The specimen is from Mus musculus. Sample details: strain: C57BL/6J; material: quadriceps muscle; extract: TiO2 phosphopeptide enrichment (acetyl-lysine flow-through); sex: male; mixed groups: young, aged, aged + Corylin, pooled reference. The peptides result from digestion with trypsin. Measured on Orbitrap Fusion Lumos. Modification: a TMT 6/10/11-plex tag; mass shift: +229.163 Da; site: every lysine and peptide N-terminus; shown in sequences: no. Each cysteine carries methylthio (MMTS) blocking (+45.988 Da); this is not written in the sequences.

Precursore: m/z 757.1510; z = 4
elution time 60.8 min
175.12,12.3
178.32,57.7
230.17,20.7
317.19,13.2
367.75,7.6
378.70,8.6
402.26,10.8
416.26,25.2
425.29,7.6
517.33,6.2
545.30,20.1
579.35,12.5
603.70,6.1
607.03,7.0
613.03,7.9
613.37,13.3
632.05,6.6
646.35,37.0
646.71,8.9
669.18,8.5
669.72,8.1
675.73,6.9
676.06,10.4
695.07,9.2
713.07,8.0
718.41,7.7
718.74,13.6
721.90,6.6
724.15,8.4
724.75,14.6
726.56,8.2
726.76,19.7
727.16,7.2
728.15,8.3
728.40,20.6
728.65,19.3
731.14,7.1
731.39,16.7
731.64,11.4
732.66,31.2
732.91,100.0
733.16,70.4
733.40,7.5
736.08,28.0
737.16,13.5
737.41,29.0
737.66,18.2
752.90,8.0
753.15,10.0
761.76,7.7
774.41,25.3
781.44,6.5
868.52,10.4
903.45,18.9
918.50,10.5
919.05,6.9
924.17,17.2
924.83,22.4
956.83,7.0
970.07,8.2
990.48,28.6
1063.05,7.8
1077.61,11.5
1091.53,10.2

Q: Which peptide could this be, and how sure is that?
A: KFS[Phospho]LKEFGETTSEQTEVAAR - 98%

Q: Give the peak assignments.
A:
p-H3PO4++++ isotope 732.91
p-H3PO4++++ 2nd isotope 733.16
y6 646.35
p-H3PO4++++ 732.66
y9 990.48
y7 774.41
y4 416.26
cleaved tag 230.17
y5 545.30
y8 903.45
y3 317.19
y1 175.12
b13-H3PO4++ 1077.61
b3-H3PO4++ 402.26
b9-H3PO4++ 868.52
y10 1091.53
p-NH3++++ isotope 753.15
y7-H2O++ 378.70
p-NH3++++ 752.90
y17++ 1063.05
b2++ 367.75
b10-H3PO4++ 919.05

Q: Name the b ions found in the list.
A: b2.

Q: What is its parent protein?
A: Supervillin (Svil, Q8K4L3), residues 1009 to 1028.

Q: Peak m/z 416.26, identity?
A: m/z 416.26, ion y4, the last 4 residues (VAAR), charge 1+.

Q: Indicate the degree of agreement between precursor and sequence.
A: Theoretical m/z 757.1517; mass error -0.9 ppm.